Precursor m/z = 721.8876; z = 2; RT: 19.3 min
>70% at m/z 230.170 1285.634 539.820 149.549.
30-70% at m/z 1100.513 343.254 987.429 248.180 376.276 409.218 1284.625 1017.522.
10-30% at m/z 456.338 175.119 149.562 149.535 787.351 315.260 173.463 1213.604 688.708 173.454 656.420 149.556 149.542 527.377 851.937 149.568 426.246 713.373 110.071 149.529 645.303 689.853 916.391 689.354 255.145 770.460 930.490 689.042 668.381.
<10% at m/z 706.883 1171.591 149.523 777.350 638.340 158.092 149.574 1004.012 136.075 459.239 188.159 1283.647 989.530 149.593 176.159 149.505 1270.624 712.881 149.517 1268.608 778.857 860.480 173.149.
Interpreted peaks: 175.119 [y1 +R] | 426.246 [y4 +PGP] | 787.351 [y7 +NC[Carbamidomethyl]S] | 916.391 [y8 +E] | 987.429 [y9 +A] | 1100.513 [y10 +L] | 343.254 [b1 +[TMT6plex]-L] | 456.338 [b2 +L] | 527.377 [b3 +A] | 656.420 [b4 +E] | 770.460 [b5 +N] | 930.490 [b6 +C[Carbamidomethyl]] | 1017.522 [b7 +S] | 1171.591 [b9 +PG] | 158.092 [y1-NH3] | 255.145 [y2-NH3] | 409.218 [y4-NH3] | 315.260 [a1] | 989.530 [a7] | 712.881 [precursor-H2O^2] | 713.373 [precursor-NH3^2] | 230.170 [whole tag]
Proposed sequence: [TMT6plex]-LLAENC[Carbamidomethyl]SPGPR
Assignment confidence: 99%
Other contenders: none
PTMs: a TMT 6/10/11-plex tag on the N-terminus and carbamidomethylation on C6
Elemental formula: C58[13C]4H104N17[15N]O19S
Monoisotopic mass: 1441.7550 Da
Explained intensity: 42%
Bonds covered: 9 of 10
Peptide ends: one end was not made by the enzyme

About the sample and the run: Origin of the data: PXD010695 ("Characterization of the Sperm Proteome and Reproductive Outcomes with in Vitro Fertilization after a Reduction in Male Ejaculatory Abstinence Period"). organism=Homo sapiens. Sample details: material: sperm from semen; clinical group: normal. Digested with trypsin. Spectra from Orbitrap Fusion, fragmentation method HCD.